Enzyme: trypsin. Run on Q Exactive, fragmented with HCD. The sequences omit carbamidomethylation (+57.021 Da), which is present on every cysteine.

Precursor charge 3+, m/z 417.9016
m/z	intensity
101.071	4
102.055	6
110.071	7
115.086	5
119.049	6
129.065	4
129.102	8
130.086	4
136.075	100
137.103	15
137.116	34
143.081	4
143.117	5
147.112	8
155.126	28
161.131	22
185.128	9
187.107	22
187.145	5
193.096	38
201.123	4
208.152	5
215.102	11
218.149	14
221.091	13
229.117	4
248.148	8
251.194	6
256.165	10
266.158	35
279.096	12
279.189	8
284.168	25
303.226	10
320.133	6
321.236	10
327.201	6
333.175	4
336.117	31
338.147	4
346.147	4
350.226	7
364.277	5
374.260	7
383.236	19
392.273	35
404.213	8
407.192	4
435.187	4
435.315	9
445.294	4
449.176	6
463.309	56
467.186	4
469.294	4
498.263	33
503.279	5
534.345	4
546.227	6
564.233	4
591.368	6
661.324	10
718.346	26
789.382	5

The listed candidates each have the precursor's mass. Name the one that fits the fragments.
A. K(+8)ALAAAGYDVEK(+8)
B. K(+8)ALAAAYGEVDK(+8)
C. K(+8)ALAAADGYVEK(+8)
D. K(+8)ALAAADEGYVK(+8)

The answer is A.

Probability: 99%
Fragment matches:
101.07: internal AG-CO
102.06: immonium E
115.09: internal AA-CO
129.07: internal AG
136.08: immonium Y
137.12: y1-H2O
143.08: internal AA
155.13: y1
185.13: internal AL
187.11: internal DV-CO
193.10: internal GY-CO
201.12: internal VE-CO
208.15: b2
215.10: internal DV
221.09: internal GY
229.12: internal VE
256.17: internal ALA
266.16: y2-H2O
279.10: internal YD
284.17: y2
303.23: b3-H2O
321.24: b3
327.20: internal ALAA
336.12: internal GYD
364.28: a4
374.26: b4-H2O
383.24: y3
392.27: b4
435.19: internal GYDV
435.32: a5
445.29: b5-H2O
463.31: b5
498.26: y4
534.35: b6
591.37: b7
661.32: y5
718.35: y6
789.38: y7